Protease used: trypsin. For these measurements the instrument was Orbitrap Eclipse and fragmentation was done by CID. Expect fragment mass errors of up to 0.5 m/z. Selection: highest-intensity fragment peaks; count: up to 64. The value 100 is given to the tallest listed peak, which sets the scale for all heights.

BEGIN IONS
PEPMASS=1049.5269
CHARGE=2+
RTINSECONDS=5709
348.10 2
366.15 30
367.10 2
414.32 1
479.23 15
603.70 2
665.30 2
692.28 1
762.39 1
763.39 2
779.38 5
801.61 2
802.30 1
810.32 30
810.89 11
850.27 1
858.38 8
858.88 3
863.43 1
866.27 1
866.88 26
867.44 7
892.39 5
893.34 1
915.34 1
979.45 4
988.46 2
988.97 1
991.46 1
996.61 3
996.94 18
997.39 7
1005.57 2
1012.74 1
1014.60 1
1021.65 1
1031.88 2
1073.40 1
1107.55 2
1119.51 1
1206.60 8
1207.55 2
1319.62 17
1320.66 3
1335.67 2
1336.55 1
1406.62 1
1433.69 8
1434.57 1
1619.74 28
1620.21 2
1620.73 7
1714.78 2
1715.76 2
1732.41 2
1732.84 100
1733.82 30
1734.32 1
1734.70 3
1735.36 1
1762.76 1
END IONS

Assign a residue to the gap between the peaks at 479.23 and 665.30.
Delta = 186.07; match: tryptophan (W) (residue mass 186.08).

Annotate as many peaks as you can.
y3 (366.15); y4 (479.23); y5 (665.30); y6 (779.38); y7 (892.39); b5 (763.39); b7 (979.45); b8 (1107.55); b9 (1206.60); b10 (1319.62); b11 (1433.69); b12 (1619.74); b13 (1732.84); b13-H2O (1714.78); y3 M+1 (367.10); y7 M+1 (893.34); b9 M+1 (1207.55); b10 M+1 (1320.66); b11 M+1 (1434.57); b13 M+1 (1733.82)

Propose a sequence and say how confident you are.
[TMTpro]-DGSQASEQVLNWLPYS
Est. probability: 99%

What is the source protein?
Uncharacterized protein (KY5_6405c, A0A291QIZ3), residues 56 to 71.

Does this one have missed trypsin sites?
The peptide contains none.

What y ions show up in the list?
y3, y4, y5, y6 and y7.

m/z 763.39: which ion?
The signal at m/z 763.39 is annotated b5: the first 5 residues (DGSQA), charge 1+.